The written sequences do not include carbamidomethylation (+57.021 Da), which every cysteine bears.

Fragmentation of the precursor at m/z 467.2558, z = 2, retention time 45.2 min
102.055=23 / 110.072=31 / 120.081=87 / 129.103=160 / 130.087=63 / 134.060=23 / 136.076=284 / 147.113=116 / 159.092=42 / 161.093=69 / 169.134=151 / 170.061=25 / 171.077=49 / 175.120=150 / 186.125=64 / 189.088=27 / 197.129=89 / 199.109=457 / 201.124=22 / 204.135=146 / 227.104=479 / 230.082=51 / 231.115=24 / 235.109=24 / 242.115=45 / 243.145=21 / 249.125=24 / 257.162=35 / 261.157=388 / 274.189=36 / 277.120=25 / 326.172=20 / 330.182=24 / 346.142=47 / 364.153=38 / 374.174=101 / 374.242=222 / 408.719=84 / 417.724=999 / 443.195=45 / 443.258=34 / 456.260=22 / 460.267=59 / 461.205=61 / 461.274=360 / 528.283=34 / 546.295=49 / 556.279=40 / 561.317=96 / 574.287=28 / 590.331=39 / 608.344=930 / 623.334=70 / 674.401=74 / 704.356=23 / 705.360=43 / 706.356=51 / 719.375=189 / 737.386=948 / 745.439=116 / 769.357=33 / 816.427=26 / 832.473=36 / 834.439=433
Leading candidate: VPEFSLGGK [99%]
Modified residues: none
Chemical formula: C43H68N10O13
Precursor mass error: +0.3 ppm
Share of listed intensity explained: 80%
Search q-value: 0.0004
Protein match: Fibrinogen alpha chain (FGA, A0A6J2DLB9)
Organism: Zalophus californianus
Precursor neutral mass: 932.497 Da
Order not fixed by the main ion series: none
Explained peaks:
147.113	y1 +K
204.135	y2 +G
261.157	y3 +G
374.242	y4 +L
461.274	y5 +S
608.344	y6 +F
737.386	y7 +E
834.439	y8 +P
417.724	y8^2
197.129	b2 +VP
326.172	b3 +E
129.103	y1-H2O
130.087	y1-NH3
186.125	y2-H2O
243.145	y3-H2O
590.331	y6-H2O
719.375	y7-H2O
816.427	y8-H2O
408.719	y8-H2O^2
169.134	a2
199.109	int PE-CO
201.124	int SL
227.104	int PE
235.109	int FS
249.125	int EF-CO
277.120	int EF
346.142	int EFS-H2O
364.153	int EFS
374.174	int PEF
461.205	int PEFS
574.287	int PEFSL
102.055	E immonium
120.081	F immonium

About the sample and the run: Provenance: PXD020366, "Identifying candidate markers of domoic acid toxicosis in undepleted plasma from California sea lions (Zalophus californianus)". The specimen is from Zalophus californianus. The protein sample was treated with trypsin for digestion. These spectra were measured on Orbitrap Fusion Lumos.